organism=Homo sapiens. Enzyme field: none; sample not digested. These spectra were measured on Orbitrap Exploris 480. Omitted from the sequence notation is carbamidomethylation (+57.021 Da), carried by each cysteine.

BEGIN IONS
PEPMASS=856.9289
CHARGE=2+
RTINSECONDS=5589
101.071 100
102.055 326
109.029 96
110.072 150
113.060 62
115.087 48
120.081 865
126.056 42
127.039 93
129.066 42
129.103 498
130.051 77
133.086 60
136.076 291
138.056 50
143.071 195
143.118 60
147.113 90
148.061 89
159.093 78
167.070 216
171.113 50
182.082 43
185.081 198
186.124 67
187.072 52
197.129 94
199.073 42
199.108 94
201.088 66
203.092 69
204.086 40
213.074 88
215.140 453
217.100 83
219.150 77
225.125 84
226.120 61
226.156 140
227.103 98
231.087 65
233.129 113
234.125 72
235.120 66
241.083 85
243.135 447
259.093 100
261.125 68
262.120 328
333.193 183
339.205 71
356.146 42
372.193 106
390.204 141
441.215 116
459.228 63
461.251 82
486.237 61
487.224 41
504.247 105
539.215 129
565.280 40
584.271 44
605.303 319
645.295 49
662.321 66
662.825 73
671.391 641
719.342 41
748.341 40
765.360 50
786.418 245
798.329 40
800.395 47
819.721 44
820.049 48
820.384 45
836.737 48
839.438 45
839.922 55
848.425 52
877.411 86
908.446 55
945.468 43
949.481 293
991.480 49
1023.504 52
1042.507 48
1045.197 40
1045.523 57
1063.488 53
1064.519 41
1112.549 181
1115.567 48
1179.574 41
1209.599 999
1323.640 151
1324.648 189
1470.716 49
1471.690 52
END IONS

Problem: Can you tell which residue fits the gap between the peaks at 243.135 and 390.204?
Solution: A gap of 147.069 fits phenylalanine (F), residue mass 147.068.

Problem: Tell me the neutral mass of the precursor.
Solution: Evaluating 2 × (m/z − 1.00728) gives 1711.843 Da.

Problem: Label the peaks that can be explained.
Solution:
147.113,y1 +K
333.193,y2 +W
461.251,y3 +Q
671.391,y5 +PL
786.418,y6 +D
949.481,y7 +Y
1112.549,y8 +Y
1209.599,y9 +P
605.303,y9^2
1323.640,y10 +N
662.321,y10^2
1470.716,y11 +F
243.135,b2 +EL
390.204,b3 +F
504.247,b4 +N
129.103,y1-18
225.125,b2-18
372.193,b3-18
486.237,b4-18
487.224,b4-17
584.271,b5-17
102.055,a1
215.140,a2
233.129,int(PY-28)
234.125,int(FN-28)
261.125,int(PY)
262.120,int(FN)
339.205,int(PLQ)
539.215,int(PYYD)
101.071,imm. Q
120.081,imm. F
136.076,imm. Y
159.093,imm. W
662.825,y10^2 isotope
1324.648,y10 isotope

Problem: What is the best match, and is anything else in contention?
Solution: ELFNPYYDPLQWK
Chance of being right: 0.90

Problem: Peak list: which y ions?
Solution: y1, y2, y3, y5, y6, y7, y8, y9, y10 and y11.